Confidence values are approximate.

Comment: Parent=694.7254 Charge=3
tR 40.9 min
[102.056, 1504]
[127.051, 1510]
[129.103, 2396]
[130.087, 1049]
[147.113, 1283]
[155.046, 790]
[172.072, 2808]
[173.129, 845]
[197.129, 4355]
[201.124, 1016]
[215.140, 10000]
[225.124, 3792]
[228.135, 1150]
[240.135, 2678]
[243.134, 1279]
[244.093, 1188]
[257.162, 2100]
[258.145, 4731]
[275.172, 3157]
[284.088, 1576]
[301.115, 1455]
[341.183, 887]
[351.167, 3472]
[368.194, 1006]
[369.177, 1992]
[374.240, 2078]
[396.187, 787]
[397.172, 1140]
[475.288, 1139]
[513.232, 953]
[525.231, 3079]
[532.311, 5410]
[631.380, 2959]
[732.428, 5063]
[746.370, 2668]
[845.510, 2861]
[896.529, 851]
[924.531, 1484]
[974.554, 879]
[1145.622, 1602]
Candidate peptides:
#1 VSSGIRPNLVVTIPGKDDSK | 60%
Observed mass: 2081.154 Da
Fragment ions:
| m/z | ion |
|---|---|
| 746.370 | y7 |
| 129.103 | y1-H2O |
| 924.531 | b9 |
| 147.113 | y1 |
| 130.087 | y1-NH3 |
| 896.529 | a9 |
Probably co-isolated: ELGNELTVGTVQK, 2+, precursor 694.38. Ions: b2 243.134, y2 275.172, y3 374.240, y4 475.288, y5 532.311, y6 631.380, y7 732.428, y8 845.510, y9 974.554, y11 1145.622

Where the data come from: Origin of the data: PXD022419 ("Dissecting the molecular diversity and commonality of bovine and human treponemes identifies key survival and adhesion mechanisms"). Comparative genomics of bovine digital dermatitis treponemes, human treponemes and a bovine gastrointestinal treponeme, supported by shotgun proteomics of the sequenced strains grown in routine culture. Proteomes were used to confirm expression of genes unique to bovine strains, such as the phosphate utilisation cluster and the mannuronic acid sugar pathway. Recorded for this sample: material: cell pellet. enzyme=trypsin. For these measurements the instrument was Q Exactive.